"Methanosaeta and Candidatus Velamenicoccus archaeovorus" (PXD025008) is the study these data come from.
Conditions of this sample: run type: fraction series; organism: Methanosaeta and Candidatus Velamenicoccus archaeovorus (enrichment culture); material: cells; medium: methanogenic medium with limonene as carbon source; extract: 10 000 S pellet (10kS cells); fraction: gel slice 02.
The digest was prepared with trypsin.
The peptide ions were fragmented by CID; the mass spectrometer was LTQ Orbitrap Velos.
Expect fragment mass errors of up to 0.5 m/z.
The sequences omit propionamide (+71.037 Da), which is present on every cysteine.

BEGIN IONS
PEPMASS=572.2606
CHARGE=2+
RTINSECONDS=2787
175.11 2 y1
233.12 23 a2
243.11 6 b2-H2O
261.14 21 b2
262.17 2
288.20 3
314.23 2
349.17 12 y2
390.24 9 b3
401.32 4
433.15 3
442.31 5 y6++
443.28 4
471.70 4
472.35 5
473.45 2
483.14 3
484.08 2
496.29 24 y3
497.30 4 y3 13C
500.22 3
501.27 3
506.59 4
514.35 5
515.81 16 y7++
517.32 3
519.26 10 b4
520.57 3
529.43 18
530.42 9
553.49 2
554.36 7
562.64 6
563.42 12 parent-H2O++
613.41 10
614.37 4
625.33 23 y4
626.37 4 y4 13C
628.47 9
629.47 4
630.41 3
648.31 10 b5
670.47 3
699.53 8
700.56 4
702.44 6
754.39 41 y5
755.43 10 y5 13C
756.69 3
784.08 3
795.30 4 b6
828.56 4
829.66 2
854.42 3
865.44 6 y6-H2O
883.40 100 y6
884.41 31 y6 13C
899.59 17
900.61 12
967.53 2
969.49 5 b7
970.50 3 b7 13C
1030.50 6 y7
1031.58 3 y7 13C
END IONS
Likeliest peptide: LFEEEFCR
Chance of being right: 99%
Also possible: n/a
Modifications: only the fixed ones
Elemental formula: C51H74N12O16S
Share of listed intensity explained: 67%
Bond coverage: 7 of 7
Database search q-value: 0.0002
Precursor neutral mass: 1142.507 Da
Order not shown by the fragments: none